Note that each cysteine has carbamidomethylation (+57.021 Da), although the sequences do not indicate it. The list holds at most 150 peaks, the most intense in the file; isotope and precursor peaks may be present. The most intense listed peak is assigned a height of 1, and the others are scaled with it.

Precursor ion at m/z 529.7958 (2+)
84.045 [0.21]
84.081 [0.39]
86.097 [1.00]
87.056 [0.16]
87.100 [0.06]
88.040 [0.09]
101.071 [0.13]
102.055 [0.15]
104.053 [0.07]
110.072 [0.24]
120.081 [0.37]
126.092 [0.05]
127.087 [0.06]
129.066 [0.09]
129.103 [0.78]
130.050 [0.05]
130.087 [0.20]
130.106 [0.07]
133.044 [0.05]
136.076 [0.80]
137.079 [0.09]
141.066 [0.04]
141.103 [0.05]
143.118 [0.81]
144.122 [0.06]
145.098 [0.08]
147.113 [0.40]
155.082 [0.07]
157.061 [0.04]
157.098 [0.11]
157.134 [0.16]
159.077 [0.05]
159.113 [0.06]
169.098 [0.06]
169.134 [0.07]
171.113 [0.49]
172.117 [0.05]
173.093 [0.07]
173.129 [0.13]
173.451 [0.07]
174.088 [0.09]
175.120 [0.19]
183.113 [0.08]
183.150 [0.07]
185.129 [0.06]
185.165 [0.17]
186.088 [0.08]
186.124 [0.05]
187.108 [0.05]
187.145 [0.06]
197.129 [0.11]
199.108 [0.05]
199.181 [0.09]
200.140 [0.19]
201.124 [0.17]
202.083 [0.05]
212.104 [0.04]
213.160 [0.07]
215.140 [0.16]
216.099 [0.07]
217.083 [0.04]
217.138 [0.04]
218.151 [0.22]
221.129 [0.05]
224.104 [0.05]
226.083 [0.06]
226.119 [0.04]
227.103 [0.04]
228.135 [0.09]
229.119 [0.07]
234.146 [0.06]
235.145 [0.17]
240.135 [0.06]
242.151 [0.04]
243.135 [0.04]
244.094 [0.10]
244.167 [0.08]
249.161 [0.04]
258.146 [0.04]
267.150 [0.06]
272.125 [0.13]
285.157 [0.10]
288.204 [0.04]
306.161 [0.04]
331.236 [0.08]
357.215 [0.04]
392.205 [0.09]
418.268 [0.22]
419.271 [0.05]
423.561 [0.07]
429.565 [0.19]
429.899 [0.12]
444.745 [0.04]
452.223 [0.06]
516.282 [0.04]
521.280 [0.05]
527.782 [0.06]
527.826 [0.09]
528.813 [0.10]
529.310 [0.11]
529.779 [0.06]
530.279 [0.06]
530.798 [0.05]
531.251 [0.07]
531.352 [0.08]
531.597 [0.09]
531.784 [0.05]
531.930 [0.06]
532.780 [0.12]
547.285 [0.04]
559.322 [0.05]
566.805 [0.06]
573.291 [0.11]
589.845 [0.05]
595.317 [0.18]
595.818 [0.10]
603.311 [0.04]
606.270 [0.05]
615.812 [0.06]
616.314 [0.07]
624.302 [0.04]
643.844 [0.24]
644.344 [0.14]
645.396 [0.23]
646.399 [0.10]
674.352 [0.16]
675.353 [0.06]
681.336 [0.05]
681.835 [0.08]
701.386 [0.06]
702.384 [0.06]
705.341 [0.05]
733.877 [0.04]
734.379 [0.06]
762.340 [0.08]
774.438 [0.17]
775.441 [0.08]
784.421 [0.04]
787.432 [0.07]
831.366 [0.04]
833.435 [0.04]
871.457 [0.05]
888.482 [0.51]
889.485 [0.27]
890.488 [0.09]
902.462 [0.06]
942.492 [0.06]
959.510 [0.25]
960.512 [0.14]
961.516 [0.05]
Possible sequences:
* VANENISLAK (prob. 0.99)
Theoretical neutral mass: 1057.5768 Da
Mass error: +0.3 ppm
Backbone bonds with an ion: 8 of 9
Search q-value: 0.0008
Residues the ladder does not order: N5-I6
Ions assigned: 84.045: Imm-E-18, 84.081: Imm-K-17, 86.097: Imm-L/I, 87.056: Imm-N, 87.100: Imm-L/I isotope, 102.055: Imm-E, 129.103: y1-18, 130.087: y1-17, 130.106: y1-18 isotope, 143.118: a2, 144.122: a2 isotope, 147.113: y1, 171.113: b2, 172.117: b2 isotope, 200.140: y2-18, 201.124: y2-17, 218.151: y2, 285.157: b3, 331.236: y3, 418.268: y4, 419.271: y4 isotope, 444.745: y8^2, 521.280: precursor-17^2, 624.302: b6-17, 645.396: y6, 646.399: y6 isotope, 774.438: y7, 775.441: y7 isotope, 871.457: y8-17, 888.482: y8, 889.485: y8 isotope, 890.488: y8 2nd isotope, 942.492: y9-17, 959.510: y9, 960.512: y9 isotope, 961.516: y9 2nd isotope

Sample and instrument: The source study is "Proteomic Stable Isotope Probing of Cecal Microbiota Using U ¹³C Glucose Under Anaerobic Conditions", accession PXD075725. Sample conditions: organism: mouse cecal microbiota; treatment: 100% U-13C glucose labelling; medium: deoxygenated M9 medium with 0.3 g/L sodium thioglycolate; setting: anaerobic incubation. Digestion of the proteins employed trypsin. Setup: Orbitrap Fusion Lumos, HCD.